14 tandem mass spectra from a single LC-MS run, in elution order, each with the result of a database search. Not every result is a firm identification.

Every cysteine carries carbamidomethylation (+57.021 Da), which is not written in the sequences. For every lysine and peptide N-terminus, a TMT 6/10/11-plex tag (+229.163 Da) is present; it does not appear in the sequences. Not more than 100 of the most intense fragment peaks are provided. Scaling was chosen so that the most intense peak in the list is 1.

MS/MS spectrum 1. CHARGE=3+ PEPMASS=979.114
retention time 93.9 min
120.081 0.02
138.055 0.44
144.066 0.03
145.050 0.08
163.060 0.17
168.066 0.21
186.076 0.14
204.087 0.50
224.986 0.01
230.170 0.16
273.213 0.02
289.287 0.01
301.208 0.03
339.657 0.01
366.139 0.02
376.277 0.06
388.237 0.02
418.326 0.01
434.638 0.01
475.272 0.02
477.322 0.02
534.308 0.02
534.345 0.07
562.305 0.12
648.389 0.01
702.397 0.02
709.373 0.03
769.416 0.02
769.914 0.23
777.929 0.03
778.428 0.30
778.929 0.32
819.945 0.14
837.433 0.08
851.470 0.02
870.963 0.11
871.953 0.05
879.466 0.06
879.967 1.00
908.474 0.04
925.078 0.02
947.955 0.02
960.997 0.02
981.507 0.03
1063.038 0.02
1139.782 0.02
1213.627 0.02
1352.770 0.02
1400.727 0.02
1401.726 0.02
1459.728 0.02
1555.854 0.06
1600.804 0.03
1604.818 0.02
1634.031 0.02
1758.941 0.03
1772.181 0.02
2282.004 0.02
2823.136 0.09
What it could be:
1. ASSSFQAN(+1378.48)GTK selected as M+1, good
Fragment annotation: 120.081 is imm(F), 138.055 is HexNAc fragment, 144.066 is HexNAc fragment, 168.066 is HexNAc-2H2O, 186.076 is HexNAc-H2O, 204.087 is HexNAc, 230.170 is intact tag, 273.213 is a1, 301.208 is b1, 366.139 is HexHexNAc, 376.277 is y1, 388.237 is b2, 475.272 is b3, 477.322 is y2, 534.308 is a4, 534.345 is y3, 562.305 is b4, 648.389 is y4, 702.397 is y5-17, 709.373 is b5, 778.428 is Y0^2+, 778.929 is Y0^2+ iso1, 837.433 is b6, 879.967 is Y1^2+, 908.474 is b7, 981.507 is Y2^2+, 1555.854 is Y0, 1758.941 is Y1

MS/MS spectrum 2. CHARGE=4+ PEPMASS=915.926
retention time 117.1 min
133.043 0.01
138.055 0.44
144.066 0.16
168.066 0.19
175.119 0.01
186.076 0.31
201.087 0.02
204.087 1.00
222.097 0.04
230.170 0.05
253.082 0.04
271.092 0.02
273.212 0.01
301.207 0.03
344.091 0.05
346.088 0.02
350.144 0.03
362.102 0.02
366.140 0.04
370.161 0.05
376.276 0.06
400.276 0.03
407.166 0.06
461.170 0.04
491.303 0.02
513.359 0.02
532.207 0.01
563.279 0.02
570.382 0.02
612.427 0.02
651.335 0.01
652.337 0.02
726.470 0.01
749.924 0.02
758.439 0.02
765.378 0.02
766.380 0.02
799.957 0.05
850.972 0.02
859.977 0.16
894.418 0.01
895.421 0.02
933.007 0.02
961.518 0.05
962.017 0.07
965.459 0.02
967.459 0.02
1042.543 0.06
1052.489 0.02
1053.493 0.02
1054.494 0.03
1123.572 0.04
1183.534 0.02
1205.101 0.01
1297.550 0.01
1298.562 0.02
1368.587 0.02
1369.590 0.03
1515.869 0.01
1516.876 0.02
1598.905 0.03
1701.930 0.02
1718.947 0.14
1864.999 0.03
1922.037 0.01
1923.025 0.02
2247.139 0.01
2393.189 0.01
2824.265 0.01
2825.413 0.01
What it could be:
1. AVLVNNITTGER plus an N-glycan near 2143 Da; its composition is open, taking the precursor as the M+2 isotope peak, good
Fragment annotation: 138.055 is HexNAc fragment, 144.066 is HexNAc fragment, 168.066 is HexNAc-2H2O, 175.119 is y1, 186.076 is HexNAc-H2O, 204.087 is HexNAc, 230.170 is intact tag, 273.212 is a1, 301.207 is b1, 366.140 is HexHexNAc, 400.276 is b2, 513.359 is b3, 563.279 is y5, 612.427 is b4, 726.470 is b5, 758.439 is Y0^2+, 859.977 is Y1^2+, 933.007 is Y1+Fuc^2+, 961.518 is Y2^2+, 962.017 is Y2^2+ iso1, 1042.543 is Y3^2+, 1123.572 is Y4^2+, 1515.869 is Y0, 1516.876 is Y0 iso1, 1718.947 is Y1, 1864.999 is Y1+Fuc, 1922.037 is Y2, 1923.025 is Y2 iso1

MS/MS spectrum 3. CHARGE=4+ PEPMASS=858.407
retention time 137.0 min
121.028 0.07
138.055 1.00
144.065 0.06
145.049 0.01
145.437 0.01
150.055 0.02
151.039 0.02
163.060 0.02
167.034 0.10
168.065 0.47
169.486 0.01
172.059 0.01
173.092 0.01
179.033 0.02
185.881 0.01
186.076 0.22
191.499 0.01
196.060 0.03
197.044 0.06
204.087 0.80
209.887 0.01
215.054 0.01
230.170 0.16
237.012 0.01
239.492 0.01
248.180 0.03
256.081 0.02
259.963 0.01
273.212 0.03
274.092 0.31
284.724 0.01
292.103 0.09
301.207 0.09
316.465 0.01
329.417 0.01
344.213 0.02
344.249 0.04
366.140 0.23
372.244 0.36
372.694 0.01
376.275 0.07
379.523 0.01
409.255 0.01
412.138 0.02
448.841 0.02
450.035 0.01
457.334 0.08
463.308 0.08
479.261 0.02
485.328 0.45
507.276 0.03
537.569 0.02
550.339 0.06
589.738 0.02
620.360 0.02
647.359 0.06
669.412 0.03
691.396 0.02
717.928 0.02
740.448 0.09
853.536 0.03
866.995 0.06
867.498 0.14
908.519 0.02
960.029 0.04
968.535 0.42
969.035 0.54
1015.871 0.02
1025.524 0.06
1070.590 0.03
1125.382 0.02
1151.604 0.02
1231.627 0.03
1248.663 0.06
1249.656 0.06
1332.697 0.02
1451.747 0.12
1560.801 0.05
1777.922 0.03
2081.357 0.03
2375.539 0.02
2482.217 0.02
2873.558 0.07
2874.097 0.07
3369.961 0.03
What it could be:
1. AAIPSALDTNSSK, glycosylated (about 1696 Da of glycan, composition uncertain), taking the precursor as the M+2 isotope peak, good
Fragment annotation: 138.055 is HexNAc fragment, 144.065 is HexNAc fragment, 168.065 is HexNAc-2H2O, 186.076 is HexNAc-H2O, 204.087 is HexNAc, 230.170 is intact tag, 273.212 is a1, 301.207 is b1, 344.249 is a2, 366.140 is HexHexNAc, 372.244 is b2, 376.275 is y1, 457.334 is a3, 463.308 is y2, 485.328 is b3, 550.339 is y3, 647.359 is y4-17, 669.412 is b5, 740.448 is b6, 853.536 is b7, 866.995 is Y0^2+, 968.535 is Y1^2+, 969.035 is Y1^2+ iso1, 1151.604 is y9, 1231.627 is y10-17, 1248.663 is y10, 1249.656 is y10 iso1

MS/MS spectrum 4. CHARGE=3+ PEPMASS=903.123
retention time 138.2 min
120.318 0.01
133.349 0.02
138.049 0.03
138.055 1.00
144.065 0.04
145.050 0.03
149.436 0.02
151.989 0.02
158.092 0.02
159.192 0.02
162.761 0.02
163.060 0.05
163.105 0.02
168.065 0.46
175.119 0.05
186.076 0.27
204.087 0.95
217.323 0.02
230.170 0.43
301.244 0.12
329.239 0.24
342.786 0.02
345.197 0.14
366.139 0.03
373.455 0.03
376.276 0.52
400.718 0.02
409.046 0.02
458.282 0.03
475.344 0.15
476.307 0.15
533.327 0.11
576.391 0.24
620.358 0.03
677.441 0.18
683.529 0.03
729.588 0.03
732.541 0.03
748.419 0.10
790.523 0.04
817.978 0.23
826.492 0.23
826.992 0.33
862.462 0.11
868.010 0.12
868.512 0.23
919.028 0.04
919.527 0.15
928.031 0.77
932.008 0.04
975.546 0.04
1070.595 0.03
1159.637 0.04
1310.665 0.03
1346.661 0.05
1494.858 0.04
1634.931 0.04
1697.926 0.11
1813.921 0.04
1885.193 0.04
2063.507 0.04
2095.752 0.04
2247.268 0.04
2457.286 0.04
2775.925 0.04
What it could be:
1. VFGSQN(+1054.37)LTTVK selected as M+1, good
Fragment annotation: 138.055 is HexNAc fragment, 144.065 is HexNAc fragment, 168.065 is HexNAc-2H2O, 186.076 is HexNAc-H2O, 204.087 is HexNAc, 230.170 is intact tag, 301.244 is a1, 329.239 is b1, 366.139 is HexHexNAc, 376.276 is y1, 475.344 is y2, 476.307 is b2, 533.327 is b3, 576.391 is y3, 620.358 is b4, 677.441 is y4, 748.419 is b5, 790.523 is y5, 826.492 is Y0^2+, 826.992 is Y0^2+ iso1, 862.462 is b6, 928.031 is Y1^2+, 975.546 is b7, 1159.637 is b9-18

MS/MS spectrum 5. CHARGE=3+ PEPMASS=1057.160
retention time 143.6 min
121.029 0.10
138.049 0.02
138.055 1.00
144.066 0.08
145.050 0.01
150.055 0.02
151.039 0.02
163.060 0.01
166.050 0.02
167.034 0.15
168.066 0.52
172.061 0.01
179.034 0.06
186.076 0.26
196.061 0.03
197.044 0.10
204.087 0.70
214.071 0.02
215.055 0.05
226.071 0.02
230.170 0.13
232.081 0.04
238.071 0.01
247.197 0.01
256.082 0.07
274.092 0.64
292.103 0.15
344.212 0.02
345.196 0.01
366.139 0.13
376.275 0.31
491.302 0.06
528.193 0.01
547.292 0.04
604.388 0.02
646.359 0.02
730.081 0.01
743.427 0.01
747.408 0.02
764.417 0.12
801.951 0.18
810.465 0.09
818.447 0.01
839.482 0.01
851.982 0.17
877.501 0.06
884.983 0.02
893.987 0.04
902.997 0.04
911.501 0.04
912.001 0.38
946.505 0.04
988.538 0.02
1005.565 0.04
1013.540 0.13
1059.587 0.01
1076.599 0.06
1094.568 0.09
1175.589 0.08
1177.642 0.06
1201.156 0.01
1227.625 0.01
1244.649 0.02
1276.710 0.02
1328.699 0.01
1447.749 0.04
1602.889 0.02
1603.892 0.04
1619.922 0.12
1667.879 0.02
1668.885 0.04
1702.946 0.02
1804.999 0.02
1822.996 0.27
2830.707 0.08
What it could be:
1. N(+1548.54)VTAQICIDK selected as M+1, good
Fragment annotation: 138.055 is HexNAc fragment, 144.066 is HexNAc fragment, 168.066 is HexNAc-2H2O, 186.076 is HexNAc-H2O, 204.087 is HexNAc, 230.170 is intact tag, 274.092 is NeuAc-H2O, 292.103 is NeuAc, 344.212 is b1, 366.139 is HexHexNAc, 376.275 is y1, 491.302 is y2, 528.193 is Hex2HexNAc, 604.388 is y3, 743.427 is b5, 764.417 is y4, 810.465 is Y0^2+, 839.482 is b6-17, 877.501 is y5, 912.001 is Y1^2+, 988.538 is y6-17, 1005.565 is y6, 1013.540 is Y2^2+, 1076.599 is y7, 1094.568 is Y3^2+, 1175.589 is Y4^2+, 1177.642 is y8, 1227.625 is b9-17, 1244.649 is b9, 1276.710 is y9, 1619.922 is Y0, 1822.996 is Y1

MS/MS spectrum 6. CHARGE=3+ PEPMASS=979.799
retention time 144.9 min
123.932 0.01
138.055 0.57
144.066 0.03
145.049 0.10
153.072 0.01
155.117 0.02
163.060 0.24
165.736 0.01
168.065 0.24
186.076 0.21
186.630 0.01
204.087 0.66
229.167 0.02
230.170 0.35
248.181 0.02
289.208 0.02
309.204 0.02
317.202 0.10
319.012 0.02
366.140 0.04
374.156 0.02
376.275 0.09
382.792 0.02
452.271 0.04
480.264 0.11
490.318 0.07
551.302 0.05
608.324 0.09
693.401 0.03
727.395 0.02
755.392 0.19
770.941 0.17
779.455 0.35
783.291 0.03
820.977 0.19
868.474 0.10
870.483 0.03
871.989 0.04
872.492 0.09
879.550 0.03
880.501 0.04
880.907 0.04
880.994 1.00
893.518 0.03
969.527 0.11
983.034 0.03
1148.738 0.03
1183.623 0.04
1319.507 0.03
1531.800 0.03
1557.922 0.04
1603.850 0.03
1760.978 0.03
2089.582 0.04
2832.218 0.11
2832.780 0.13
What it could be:
1. SYAGFLTVN(+1378.48)K selected as M+1, good
Fragment annotation: 138.055 is HexNAc fragment, 144.066 is HexNAc fragment, 168.065 is HexNAc-2H2O, 186.076 is HexNAc-H2O, 204.087 is HexNAc, 230.170 is intact tag, 289.208 is a1, 317.202 is b1, 366.140 is HexHexNAc, 376.275 is y1, 452.271 is a2, 480.264 is b2, 490.318 is y2, 551.302 is b3, 608.324 is b4, 727.395 is a5, 755.392 is b5, 779.455 is Y0^2+, 868.474 is b6, 880.994 is Y1^2+, 969.527 is b7, 1760.978 is Y1

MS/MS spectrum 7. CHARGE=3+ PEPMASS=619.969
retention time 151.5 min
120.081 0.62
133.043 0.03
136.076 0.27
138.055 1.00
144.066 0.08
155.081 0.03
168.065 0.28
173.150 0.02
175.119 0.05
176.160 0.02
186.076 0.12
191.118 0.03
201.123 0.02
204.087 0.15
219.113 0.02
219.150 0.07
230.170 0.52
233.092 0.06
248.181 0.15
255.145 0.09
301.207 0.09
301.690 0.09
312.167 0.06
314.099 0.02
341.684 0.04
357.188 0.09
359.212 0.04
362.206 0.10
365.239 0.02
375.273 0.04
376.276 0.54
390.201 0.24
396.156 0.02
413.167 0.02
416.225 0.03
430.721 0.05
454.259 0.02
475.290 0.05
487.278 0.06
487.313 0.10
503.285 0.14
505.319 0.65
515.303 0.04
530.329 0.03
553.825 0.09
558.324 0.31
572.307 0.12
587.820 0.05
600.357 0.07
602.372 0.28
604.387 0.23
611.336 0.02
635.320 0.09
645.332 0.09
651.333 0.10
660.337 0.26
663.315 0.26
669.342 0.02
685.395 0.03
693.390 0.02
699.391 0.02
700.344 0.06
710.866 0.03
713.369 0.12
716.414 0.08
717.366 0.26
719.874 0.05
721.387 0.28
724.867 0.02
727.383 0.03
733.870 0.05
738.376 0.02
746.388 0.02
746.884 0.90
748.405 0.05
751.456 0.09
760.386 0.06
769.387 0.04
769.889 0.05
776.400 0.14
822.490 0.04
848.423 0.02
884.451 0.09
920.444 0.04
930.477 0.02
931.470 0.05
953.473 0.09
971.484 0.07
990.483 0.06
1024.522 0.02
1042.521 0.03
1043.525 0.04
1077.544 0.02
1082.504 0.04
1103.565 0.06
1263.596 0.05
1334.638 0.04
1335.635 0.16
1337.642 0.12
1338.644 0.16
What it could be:
1. CLCLPGFS(+365.13)GPR, good
Fragment annotation: 120.081 is imm(F), 133.043 is imm(C(cam)), 138.055 is HexNAc fragment, 144.066 is HexNAc fragment, 155.081 is internal PG, 168.065 is HexNAc-2H2O, 175.119 is y1, 186.076 is HexNAc-H2O, 204.087 is HexNAc, 230.170 is intact tag, 255.145 is y2-17, 312.167 is y3-17, 362.206 is a1, 390.201 is b1, 416.225 is y4, 475.290 is a2, 503.285 is b2, 635.320 is a3, 663.315 is b3, 700.344 is y7-17, 717.366 is y7, 746.884 is Y0^2+, 748.405 is a4, 776.400 is b4, 848.423 is Y1^2+, 930.477 is b6, 990.483 is y9, 1077.544 is b7, 1103.565 is y10

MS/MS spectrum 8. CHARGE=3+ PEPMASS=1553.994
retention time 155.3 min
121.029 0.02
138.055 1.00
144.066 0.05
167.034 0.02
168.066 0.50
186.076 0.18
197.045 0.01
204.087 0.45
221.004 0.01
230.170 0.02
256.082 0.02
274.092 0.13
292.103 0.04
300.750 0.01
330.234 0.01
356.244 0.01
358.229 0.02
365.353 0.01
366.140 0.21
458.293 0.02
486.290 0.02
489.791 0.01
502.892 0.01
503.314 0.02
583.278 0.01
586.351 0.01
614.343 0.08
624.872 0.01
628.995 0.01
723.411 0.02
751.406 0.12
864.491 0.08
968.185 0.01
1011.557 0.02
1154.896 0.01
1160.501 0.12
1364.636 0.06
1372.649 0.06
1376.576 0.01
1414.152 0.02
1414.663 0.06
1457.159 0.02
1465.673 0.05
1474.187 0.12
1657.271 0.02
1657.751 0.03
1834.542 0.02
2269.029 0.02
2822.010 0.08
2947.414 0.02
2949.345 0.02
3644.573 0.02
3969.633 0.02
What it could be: not identified

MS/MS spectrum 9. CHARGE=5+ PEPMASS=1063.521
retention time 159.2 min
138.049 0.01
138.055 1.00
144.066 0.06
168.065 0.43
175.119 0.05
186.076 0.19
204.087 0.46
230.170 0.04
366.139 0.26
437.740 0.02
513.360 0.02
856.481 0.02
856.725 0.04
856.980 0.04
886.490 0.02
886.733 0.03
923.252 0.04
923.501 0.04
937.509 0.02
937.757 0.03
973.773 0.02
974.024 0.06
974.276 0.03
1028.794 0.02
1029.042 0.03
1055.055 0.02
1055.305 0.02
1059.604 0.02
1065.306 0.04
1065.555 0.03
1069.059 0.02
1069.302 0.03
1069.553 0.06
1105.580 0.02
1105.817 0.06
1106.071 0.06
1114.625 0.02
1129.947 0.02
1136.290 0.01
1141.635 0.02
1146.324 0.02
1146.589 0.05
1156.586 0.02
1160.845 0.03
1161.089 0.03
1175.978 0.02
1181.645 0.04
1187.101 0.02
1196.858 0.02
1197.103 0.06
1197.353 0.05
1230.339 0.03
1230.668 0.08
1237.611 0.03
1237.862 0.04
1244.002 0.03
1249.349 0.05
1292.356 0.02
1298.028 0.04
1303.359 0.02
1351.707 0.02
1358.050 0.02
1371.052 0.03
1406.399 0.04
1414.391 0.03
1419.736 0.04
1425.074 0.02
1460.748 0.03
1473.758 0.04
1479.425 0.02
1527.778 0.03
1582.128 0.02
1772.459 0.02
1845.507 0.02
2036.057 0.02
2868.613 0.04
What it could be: unassigned

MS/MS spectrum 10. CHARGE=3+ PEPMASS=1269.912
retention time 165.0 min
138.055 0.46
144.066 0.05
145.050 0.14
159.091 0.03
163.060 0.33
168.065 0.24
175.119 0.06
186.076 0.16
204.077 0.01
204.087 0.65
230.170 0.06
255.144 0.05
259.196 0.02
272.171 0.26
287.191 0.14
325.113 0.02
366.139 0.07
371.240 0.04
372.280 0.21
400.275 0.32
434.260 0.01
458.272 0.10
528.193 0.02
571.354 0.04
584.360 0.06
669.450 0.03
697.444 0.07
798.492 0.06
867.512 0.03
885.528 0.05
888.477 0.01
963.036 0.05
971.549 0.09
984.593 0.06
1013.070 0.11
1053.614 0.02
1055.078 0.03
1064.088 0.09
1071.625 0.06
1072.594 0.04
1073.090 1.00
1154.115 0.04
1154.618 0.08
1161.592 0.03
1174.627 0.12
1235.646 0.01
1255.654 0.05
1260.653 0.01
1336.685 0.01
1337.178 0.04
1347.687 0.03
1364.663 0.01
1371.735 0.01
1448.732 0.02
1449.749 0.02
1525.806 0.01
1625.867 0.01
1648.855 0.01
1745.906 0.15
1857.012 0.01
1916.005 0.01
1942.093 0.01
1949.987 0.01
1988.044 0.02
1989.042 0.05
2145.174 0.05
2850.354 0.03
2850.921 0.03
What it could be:
1. GLPSLTSVSWN(+1864.63)ISVPR selected as M+1, good
Fragment annotation: 138.055 is HexNAc fragment, 144.066 is HexNAc fragment, 159.091 is imm(W), 168.065 is HexNAc-2H2O, 175.119 is y1, 186.076 is HexNAc-H2O, 204.087 is HexNAc, 230.170 is intact tag, 255.144 is y2-17, 259.196 is a1, 272.171 is y2, 287.191 is b1, 366.139 is HexHexNAc, 371.240 is y3, 372.280 is a2, 400.275 is b2, 458.272 is y4, 528.193 is Hex2HexNAc, 571.354 is y5, 584.360 is b4, 669.450 is a5, 697.444 is b5, 798.492 is b6, 867.512 is b7-18, 885.528 is b7, 971.549 is Y0^2+, 984.593 is b8, 1053.614 is b9-18, 1071.625 is b9, 1073.090 is Y1^2+, 1174.627 is Y2^2+, 1255.654 is Y3^2+, 1336.685 is Y4^2+, 1337.178 is Y4^2+ iso1, 1371.735 is b11, 1525.806 is y14-17, 1942.093 is Y0, 2145.174 is Y1

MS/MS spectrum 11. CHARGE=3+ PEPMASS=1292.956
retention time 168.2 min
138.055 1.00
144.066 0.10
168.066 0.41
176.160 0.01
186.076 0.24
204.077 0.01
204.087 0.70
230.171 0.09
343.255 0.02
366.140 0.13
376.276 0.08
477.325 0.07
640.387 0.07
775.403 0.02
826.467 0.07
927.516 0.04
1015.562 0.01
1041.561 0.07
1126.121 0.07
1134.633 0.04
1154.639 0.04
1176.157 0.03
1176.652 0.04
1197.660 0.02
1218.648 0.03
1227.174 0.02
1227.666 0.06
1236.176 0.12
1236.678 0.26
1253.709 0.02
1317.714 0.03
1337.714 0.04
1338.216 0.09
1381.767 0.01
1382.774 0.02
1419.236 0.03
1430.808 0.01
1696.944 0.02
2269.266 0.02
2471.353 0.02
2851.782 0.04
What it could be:
1. LNDTTLQVLNTWYTK plus an N-glycan near 1607 Da; its composition is open, taking the precursor as the M+2 isotope peak, good
Fragment annotation: 138.055 is HexNAc fragment, 144.066 is HexNAc fragment, 168.066 is HexNAc-2H2O, 186.076 is HexNAc-H2O, 204.087 is HexNAc, 230.171 is intact tag, 343.255 is b1, 366.140 is HexHexNAc, 376.276 is y1, 477.325 is y2, 640.387 is y3, 826.467 is y4, 927.516 is y5, 1015.562 is b7, 1041.561 is y6, 1134.633 is Y0^2+, 1154.639 is y7, 1236.176 is Y1^2+, 1236.678 is y8-17, 1253.709 is y8, 1337.714 is Y2^2+, 1338.216 is Y2^2+ iso1, 1381.767 is y9, 1696.944 is y12, 2471.353 is Y1

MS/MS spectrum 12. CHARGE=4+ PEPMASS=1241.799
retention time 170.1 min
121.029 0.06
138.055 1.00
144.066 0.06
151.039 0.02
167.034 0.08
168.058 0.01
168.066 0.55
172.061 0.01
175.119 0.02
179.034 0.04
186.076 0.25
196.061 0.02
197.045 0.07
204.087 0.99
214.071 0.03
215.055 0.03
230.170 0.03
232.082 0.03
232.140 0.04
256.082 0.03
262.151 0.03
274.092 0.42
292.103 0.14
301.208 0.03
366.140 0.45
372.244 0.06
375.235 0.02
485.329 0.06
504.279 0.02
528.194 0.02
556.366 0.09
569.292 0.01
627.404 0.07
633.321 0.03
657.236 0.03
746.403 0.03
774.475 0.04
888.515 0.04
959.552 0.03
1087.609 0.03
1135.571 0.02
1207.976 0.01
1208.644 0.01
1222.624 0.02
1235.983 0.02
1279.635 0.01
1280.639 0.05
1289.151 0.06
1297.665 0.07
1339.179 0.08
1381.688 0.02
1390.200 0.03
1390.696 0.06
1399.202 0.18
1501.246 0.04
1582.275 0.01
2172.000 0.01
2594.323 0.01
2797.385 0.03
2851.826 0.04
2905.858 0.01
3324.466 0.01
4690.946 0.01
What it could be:
1. AALAAFNAQNNGSNFQLEEISR plus an N-glycan near 2368 Da; its composition is open, taking the precursor as the M+2 isotope peak, good
Fragment annotation: 138.055 is HexNAc fragment, 144.066 is HexNAc fragment, 168.066 is HexNAc-2H2O, 175.119 is y1, 186.076 is HexNAc-H2O, 204.087 is HexNAc, 230.170 is intact tag, 262.151 is y2, 274.092 is NeuAc-H2O, 292.103 is NeuAc, 301.208 is b1, 366.140 is HexHexNAc, 372.244 is b2, 375.235 is y3, 485.329 is b3, 504.279 is y4, 528.194 is Hex2HexNAc, 556.366 is b4, 627.404 is b5, 633.321 is y5, 657.236 is HexHexNAcNeuAc, 746.403 is y6, 774.475 is b6, 888.515 is b7, 959.552 is b8, 1087.609 is b9, 1135.571 is y9, 1279.635 is y11, 1399.202 is Y1^2+, 2594.323 is Y0, 2797.385 is Y1

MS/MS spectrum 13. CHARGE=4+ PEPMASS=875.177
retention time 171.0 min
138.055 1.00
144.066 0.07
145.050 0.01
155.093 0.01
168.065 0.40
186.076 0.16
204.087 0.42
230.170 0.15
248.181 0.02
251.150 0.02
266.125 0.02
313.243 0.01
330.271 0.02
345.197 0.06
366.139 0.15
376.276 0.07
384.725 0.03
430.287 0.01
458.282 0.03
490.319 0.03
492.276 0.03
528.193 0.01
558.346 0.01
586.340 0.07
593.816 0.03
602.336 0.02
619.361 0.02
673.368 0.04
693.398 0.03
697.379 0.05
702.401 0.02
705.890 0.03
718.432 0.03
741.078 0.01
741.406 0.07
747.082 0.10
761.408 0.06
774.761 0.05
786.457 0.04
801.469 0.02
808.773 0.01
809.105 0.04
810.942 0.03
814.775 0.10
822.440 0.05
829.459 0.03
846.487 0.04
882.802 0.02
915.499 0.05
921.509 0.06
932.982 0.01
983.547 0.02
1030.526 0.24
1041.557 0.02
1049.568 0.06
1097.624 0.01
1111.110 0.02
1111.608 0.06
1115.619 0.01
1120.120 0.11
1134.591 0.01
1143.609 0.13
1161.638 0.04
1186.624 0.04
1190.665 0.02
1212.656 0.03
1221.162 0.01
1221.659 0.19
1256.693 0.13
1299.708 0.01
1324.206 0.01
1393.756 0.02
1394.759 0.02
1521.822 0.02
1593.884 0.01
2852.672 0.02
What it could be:
1. DLQSLEDILHQVEN(+1257.45)K selected as M+1, good
Fragment annotation: 138.055 is HexNAc fragment, 144.066 is HexNAc fragment, 168.065 is HexNAc-2H2O, 186.076 is HexNAc-H2O, 204.087 is HexNAc, 230.170 is intact tag, 251.150 is internal LH, 266.125 is internal HQ, 345.197 is b1, 366.139 is HexHexNAc, 376.276 is y1, 430.287 is a2, 458.282 is b2, 490.319 is y2, 492.276 is y6^2+, 528.193 is Hex2HexNAc, 558.346 is a3, 586.340 is b3, 602.336 is y3-17, 619.361 is y3, 673.368 is b4, 697.379 is b10^2+, 718.432 is y4, 747.082 is Y0^3+, 761.408 is b11^2+, 786.457 is b5, 810.942 is b12^2+, 814.775 is Y1^3+, 829.459 is y5-17, 846.487 is y5, 915.499 is b6, 983.547 is y6, 1030.526 is b7, 1115.619 is a8, 1120.120 is Y0^2+, 1143.609 is b8, 1221.659 is Y1^2+, 1256.693 is b9, 1393.756 is b10, 1394.759 is b10 iso1, 1521.822 is b11

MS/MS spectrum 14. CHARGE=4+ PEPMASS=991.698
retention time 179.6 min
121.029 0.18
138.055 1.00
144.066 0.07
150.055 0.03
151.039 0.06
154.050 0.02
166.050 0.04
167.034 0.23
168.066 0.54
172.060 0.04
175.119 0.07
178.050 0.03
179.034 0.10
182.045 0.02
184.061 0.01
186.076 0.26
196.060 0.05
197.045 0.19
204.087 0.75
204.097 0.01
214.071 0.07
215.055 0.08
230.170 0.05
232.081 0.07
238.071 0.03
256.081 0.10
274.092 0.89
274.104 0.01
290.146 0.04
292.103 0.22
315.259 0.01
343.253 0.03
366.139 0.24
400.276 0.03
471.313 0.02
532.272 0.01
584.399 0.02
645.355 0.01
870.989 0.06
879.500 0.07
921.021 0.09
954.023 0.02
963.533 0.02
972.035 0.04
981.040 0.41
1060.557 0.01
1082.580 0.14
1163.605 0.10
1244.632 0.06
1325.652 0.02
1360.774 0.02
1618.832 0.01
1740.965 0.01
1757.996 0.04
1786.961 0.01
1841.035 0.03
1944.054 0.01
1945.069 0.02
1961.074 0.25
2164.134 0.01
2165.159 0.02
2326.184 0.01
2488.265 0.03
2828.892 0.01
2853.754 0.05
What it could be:
1. LGALN(+2204.77)SSLQLLEDR selected as M+1, good
Fragment annotation: 138.055 is HexNAc fragment, 144.066 is HexNAc fragment, 168.066 is HexNAc-2H2O, 175.119 is y1, 186.076 is HexNAc-H2O, 204.087 is HexNAc, 230.170 is intact tag, 274.092 is NeuAc-H2O, 290.146 is y2, 292.103 is NeuAc, 315.259 is a1, 343.253 is b1, 366.139 is HexHexNAc, 400.276 is b2, 471.313 is b3, 532.272 is y4, 584.399 is b4, 645.355 is y5, 879.500 is Y0^2+, 981.040 is Y1^2+, 1060.557 is y9, 1082.580 is Y2^2+, 1163.605 is Y3^2+, 1244.632 is Y4^2+, 1325.652 is Y5^2+, 1757.996 is Y0, 1961.074 is Y1, 2488.265 is Y4

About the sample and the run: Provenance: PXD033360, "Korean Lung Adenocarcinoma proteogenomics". The sample was sourced from Homo sapiens. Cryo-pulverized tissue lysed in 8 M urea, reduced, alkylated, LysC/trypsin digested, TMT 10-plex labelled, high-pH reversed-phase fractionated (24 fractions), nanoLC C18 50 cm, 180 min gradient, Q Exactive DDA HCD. Conditions of this sample: material: lung tissue; clinical group: never-smoker lung adenocarcinoma without EGFR or ALK alteration; extract: tryptic peptides, high-pH reversed-phase fraction, global proteome; fraction: 15. Enzyme used for proteolysis: trypsin. MS2 spectra: HCD, acquired on Q Exactive.